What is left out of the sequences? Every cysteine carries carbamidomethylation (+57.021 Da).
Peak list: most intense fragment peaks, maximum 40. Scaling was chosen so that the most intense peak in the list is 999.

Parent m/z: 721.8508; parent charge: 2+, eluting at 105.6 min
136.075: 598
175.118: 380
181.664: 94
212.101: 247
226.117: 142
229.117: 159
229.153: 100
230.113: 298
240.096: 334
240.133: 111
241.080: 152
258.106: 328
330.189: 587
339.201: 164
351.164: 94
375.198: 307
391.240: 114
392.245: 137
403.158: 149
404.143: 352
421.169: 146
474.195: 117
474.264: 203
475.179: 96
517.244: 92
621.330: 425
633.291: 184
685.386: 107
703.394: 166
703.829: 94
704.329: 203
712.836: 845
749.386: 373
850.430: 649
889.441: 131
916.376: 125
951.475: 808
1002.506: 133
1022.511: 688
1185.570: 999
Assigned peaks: 175.118 = y1 +R; 375.198 = y3 +AE; 474.264 = y4 +V; 621.330 = y5 +F; 749.386 = y6 +Q; 850.430 = y7 +T; 951.475 = y8 +T; 1022.511 = y9 +A; 1185.570 = y10 +Y; 258.106 = b2 +QE; 421.169 = b3 +Y; 240.096 = b2-H2O; 241.080 = b2-NH3; 403.158 = b3-H2O; 404.143 = b3-NH3; 474.195 = b4-H2O; 475.179 = b4-NH3; 230.113 = a2; 712.836 = prec-H2O²⁺; 136.075 = Imm-Y
Candidate sequences:
* QEYATTQFVAER	99%
Modified residues: none | Chemical formula: C63H95N17O22 | Monoisotopic mass: 1441.6838 Da | Error: +2.3 ppm | Share of listed intensity explained: 72% | Backbone bonds with an ion: 9 of 11 | Protein: Possible N-acyl-L-amino acid amidohydrolase AmiA1 (N-acyl-L-amino acid aminohydrolase) (amiA1, L7N663) | Organism: Mycobacterium tuberculosis | Residues whose order the peaks leave open: Q1-E2, A10-E11

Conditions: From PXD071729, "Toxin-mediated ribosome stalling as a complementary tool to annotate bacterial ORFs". Taxon: Mycobacterium tuberculosis H37Rv. The sample was digested using trypsin. The experiment used Orbitrap Eclipse as its mass spectrometer.